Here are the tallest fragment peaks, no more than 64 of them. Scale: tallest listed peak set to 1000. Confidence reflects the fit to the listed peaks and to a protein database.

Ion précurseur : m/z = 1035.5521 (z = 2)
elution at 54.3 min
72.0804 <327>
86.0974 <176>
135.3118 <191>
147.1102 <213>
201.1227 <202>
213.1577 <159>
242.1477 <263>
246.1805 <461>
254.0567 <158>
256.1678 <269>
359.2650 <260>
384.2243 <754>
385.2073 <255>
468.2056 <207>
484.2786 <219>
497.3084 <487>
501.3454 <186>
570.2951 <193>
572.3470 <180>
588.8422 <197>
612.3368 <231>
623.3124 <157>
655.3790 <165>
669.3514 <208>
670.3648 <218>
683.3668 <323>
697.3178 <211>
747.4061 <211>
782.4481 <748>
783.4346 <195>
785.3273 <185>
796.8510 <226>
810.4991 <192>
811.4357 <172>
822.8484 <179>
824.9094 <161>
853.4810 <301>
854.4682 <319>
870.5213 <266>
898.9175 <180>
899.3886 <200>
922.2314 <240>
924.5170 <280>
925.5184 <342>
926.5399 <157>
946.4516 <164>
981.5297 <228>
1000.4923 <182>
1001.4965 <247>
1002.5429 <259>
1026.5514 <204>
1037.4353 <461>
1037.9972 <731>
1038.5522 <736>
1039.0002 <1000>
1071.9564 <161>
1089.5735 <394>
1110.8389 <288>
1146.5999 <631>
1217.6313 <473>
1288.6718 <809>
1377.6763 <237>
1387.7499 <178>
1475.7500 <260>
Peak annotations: {"72.08": "imm V", "86.10": "imm L/I", "147.11": "y1", "213.16": "int. LV", "242.15": "b2", "246.18": "y2", "256.17": "int. AAI", "359.27": "y3", "384.22": "b4", "497.31": "b5", "501.35": "y5", "612.34": "b6", "655.38": "a7", "683.37": "b7", "782.45": "b8", "853.48": "b9", "924.52": "b10", "981.53": "b11", "1002.54": "y10", "1026.55": "prec-H2O^2", "1089.57": "y11", "1146.60": "y12", "1217.63": "y13", "1288.67": "y14", "1387.75": "y15"}
ID: IQAAIDAVAAGSSADEVAALVK
Conf.: confident
Competing matches: n/a
Monoisotopic mass: 2069.1004 Da | Intensity explained: 46% | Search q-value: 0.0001 | From protein: Uncharacterized protein (MEALZ_4035, G4T1E2)

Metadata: Species: Methylotuvimicrobium alcaliphilum 20Z. Experimental condition: material: cells; medium: Pi medium with methane. Enzyme used for proteolysis: trypsin. The peptides were measured on 6550 iFunnel Q-TOF LC/MS.